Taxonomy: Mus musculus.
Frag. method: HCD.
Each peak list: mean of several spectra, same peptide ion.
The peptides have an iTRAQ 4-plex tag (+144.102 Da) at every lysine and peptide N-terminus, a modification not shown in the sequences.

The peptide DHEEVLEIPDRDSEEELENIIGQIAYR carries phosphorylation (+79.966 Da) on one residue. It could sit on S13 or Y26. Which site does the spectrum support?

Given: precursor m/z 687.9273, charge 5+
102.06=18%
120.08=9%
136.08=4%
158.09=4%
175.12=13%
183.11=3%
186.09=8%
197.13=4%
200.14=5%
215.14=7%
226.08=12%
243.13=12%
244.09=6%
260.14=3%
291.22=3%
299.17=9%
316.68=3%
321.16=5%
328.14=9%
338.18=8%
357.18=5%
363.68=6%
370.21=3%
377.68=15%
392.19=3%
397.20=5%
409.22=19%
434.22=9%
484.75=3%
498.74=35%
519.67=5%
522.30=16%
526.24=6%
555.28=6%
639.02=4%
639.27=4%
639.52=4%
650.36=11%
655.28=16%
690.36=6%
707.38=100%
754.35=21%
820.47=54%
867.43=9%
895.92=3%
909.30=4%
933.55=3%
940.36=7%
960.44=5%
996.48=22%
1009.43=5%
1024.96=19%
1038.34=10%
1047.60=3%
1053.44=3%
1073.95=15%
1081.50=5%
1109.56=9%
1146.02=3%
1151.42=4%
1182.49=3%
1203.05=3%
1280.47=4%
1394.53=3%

The modification resides on S13; written in full, DHEEVLEIPDRDS(ph)EEELENIIGQIAYR. Agreement with y3 at 409.22, y6 at 707.38 and y7 at 820.47 is found for S13 but not for Y26.

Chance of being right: 99%
Annotation: 175.12: y1 | 338.18: y2 | 409.22: y3 | 522.30: y4 | 650.36: y5 | 707.38: y6 | 820.47: y7 | 933.55: y8 | 1047.60: y9 | 260.14: b1 | 397.20: b2 | 526.24: b3 | 655.28: b4 | 328.14: b4^2 | 754.35: b5 | 377.68: b5^2 | 867.43: b6 | 434.22: b6^2 | 996.48: b7 | 498.74: b7^2 | 1109.56: b8 | 555.28: b8^2 | 1009.43: b15^2 | 1073.95: b16^2 | 158.09: y1-NH3 | 321.16: y2-NH3 | 392.19: y3-NH3 | 690.36: y6-NH3 | 895.92: b14-H3PO4^2 | 960.44: b15-H3PO4^2 | 1024.96: b16-H3PO4^2 | 1081.50: b17-H3PO4^2 | 1146.02: b18-H3PO4^2 | 1203.05: b19-H3PO4^2 | 186.09: internal-GQ | 215.14: internal-LE-CO | 226.08: internal-EN-H2O | 243.13: internal-LE | 244.09: internal-EN | 299.17: internal-IGQ | 357.18: internal-LEN | 370.21: internal-GQIA | 102.06: immonium E | 136.08: immonium Y